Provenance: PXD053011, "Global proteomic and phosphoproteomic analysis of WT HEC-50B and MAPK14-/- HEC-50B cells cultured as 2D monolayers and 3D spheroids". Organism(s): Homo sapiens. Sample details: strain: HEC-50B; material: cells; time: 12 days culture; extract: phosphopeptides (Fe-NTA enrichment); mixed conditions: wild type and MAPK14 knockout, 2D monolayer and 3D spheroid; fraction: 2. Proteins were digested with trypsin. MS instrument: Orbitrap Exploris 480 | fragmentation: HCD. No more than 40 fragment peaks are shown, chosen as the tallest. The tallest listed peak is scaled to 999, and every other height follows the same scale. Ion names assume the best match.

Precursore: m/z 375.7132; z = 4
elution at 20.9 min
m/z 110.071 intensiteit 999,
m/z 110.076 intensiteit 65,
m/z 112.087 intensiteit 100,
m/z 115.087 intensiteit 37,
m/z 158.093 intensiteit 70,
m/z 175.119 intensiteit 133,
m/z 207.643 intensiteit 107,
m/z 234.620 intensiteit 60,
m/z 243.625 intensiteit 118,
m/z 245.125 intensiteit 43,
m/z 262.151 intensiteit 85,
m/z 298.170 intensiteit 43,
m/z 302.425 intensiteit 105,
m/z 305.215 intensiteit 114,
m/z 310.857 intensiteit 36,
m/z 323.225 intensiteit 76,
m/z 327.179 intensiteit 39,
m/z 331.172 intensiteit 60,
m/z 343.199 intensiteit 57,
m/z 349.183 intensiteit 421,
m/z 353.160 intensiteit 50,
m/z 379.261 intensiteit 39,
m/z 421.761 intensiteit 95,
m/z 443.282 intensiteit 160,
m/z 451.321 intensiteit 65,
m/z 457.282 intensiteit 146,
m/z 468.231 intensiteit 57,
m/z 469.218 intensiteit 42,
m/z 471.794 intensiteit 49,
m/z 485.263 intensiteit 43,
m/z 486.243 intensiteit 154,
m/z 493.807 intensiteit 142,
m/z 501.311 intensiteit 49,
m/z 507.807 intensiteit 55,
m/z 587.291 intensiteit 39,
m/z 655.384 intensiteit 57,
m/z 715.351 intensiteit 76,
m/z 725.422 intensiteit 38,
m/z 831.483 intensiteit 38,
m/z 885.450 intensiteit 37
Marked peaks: 175.119 = y1 +R | 262.151 = y2 +S | 349.183 = y3 +S | 486.243 = y4 +H | 243.625 = y4^2 | 587.291 = y5 +T | 715.351 = y7 +GA | 885.450 = y9 +GI | 421.761 = b6^2 | 457.282 = b7^2 +A | 507.807 = b8^2 +T | 158.093 = y1-17 | 245.125 = y2-17 | 331.172 = y3-18 | 468.231 = y4-18 | 469.218 = y4-17 | 234.620 = y4-18^2 | 501.311 = b2-17 | 655.384 = b4-17 | 343.199 = int IGAT | 110.071 = Imm-H | 112.087 = Imm-R-17 | 305.215 = cleaved tag
Candidate: (+304.21)-GRPGIGATHSSR
Probability: 0.99
Mods: a TMTpro tag on the N-terminus
Bond coverage: 8 of 11
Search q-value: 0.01
Protein match: Small ribosomal subunit protein uS19 (RPS15, P62841)
Protein positions: 129-140
Species: Homo sapiens
Cleavage: one end was not made by the enzyme
Order not fixed by the main ion series: G1-P3, G4-I5